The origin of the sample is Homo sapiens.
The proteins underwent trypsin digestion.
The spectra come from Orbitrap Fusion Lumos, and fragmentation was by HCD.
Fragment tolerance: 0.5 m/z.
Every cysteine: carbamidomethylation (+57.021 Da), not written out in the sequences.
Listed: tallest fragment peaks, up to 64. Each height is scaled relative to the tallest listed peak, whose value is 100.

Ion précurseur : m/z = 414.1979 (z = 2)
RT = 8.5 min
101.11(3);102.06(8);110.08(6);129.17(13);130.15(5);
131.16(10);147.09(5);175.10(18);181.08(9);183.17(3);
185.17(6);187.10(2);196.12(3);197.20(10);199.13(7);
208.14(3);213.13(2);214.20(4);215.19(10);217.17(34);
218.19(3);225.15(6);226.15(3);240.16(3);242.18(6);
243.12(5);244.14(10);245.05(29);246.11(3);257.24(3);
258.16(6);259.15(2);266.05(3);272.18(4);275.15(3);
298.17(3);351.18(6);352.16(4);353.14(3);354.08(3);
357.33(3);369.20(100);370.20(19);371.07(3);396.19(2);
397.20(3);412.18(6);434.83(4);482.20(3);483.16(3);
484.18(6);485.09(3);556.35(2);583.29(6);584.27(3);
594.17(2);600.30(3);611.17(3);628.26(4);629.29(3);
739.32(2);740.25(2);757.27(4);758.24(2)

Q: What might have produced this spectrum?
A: DEVDPPR - 0.99

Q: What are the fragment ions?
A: y1 = 175.10; a2 = 217.17; b2 = 245.05; y2 = 272.18; y3-H2O = 351.18; y3 = 369.20; y3 13C = 370.20; y4 = 484.18; b5 = 556.35; y5 = 583.29

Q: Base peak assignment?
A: The annotation at m/z 369.20 is y3, which stands for the last 3 residues (PPR), charge 1+.

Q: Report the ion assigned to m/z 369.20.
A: Assignment for m/z 369.20: y3, i.e. the last 3 residues (PPR), charge 1+.